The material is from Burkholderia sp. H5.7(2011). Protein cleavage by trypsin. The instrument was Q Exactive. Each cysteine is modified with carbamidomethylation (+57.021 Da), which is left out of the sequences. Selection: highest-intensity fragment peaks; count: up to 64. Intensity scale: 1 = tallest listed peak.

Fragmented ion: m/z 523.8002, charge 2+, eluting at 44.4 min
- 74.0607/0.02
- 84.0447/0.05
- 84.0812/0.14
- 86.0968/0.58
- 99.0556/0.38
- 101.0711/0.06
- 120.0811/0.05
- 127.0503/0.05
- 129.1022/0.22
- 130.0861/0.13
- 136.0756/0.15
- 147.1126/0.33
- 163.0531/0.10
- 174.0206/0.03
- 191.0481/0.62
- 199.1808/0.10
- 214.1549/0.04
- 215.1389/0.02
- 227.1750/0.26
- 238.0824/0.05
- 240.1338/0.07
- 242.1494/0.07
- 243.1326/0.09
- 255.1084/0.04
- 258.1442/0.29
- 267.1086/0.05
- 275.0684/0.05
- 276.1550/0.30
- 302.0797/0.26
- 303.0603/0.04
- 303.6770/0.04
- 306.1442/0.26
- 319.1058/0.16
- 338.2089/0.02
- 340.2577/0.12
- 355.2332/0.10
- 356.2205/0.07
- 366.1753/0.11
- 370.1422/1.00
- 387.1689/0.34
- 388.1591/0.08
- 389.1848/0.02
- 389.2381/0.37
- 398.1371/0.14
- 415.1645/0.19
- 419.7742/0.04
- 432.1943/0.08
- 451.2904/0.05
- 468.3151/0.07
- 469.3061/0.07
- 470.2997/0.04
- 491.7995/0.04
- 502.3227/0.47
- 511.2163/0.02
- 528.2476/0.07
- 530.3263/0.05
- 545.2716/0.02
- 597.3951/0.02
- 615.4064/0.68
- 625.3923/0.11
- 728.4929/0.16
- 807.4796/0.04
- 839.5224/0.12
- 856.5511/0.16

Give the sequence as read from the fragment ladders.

The precursor's neutral mass is 1045.586 Da, given m/z 523.8002 and charge 2+.

y series | from C-terminus | start H2O + H+ (19.018):
y1 147.1126: +128.0948 = K
y2 276.1550: +129.0424 = E
y3 389.2381: +113.0831 = L/I
y4 502.3227: +113.0846 = L/I
y5 615.4064: +113.0837 = L/I
y6 728.4929: +113.0865 = L/I
y7 856.5511: +128.0582 = Q
From: last y ion; to: whole peptide (MH+); difference: 190.04 = M(+15.99) with the terminal +43.01

The b-ion series, read from the N-terminus, with a start of 1.007 (one proton):
b1 191.0481: +190.0408 = M(+15.99) with the terminal +43.01
b2 319.1058: +128.0577 = Q
b3 432.1943: +113.0885 = L/I
b4 545.2716: +113.0773 = L/I

The matched sequence, (carb)-M(ox)QIILLEK, has a theoretical mass of 1045.584 Da. Telling L from I takes more than these masses.

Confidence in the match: 0.90
Fragment ions:
615.4064  y5
191.0481  b1
86.0968  imm. L/I
502.3227  y4
389.2381  y3
147.1126  y1
276.1550  y2
258.1442  y2-H2O
227.1750  int(II)
302.0797  b2-NH3
129.1022  y1-H2O
415.1645  b3-NH3
728.4929  y6
319.1058  b2
856.5511  y7
84.0812  imm. K-NH3
130.0861  y1-NH3
340.2577  int(IIL)
839.5224  y7-NH3
163.0531  a1
199.1808  int(II-CO)
355.2332  int(QII)
243.1326  int(LE)
432.1943  b3
528.2476  b4-NH3
242.1494  int(QI)
356.2205  int(LLE)
468.3151  int(QIIL)
101.0711  imm. Q
84.0447  imm. E-H2O
214.1549  int(QI-CO)
419.7742  y7-H2O++
255.1084  b2-CH4SO
491.7995  parent-CH4SO++
545.2716  b4
597.3951  y5-H2O
215.1389  int(LE-CO)
338.2089  int(LLE-H2O)